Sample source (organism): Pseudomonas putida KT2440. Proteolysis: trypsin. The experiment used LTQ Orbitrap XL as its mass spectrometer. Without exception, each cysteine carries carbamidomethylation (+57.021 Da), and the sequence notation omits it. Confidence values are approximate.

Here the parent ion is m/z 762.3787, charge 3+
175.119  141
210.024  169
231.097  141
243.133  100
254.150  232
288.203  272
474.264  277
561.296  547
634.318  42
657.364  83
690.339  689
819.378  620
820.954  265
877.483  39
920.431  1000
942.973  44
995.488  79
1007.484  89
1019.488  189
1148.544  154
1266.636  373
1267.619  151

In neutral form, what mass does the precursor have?
That works out to 2284.114 Da: (m/z − 1.00728) × 3.

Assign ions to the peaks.
175.12 y1 +R; 288.20 y2 +L; 474.26 y4 +GE; 561.30 y5 +S; 690.34 y6 +E; 819.38 y7 +E; 920.43 y8 +T; 1019.49 y9 +V; 1148.54 y10 +E; 942.97 y17 2+; 1007.48 y18 2+ +E; 1266.64 b12; 254.15 b3-H2O; 231.10 internal TE; 243.13 internal LE

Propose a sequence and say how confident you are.
GTLELNVHSSVEVTEESGELR (prob. 99%)

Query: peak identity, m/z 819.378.
The peak at m/z 819.378 comes from y7, that is, the last 7 residues (EESGELR), charge 1+.

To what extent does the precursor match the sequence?
The error is -1.8 ppm relative to the theoretical m/z of 762.3800.

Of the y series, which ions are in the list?
y1, y2, y4, y5, y6, y7, y8, y9, y10, y17 and y18.

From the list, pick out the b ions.
b12.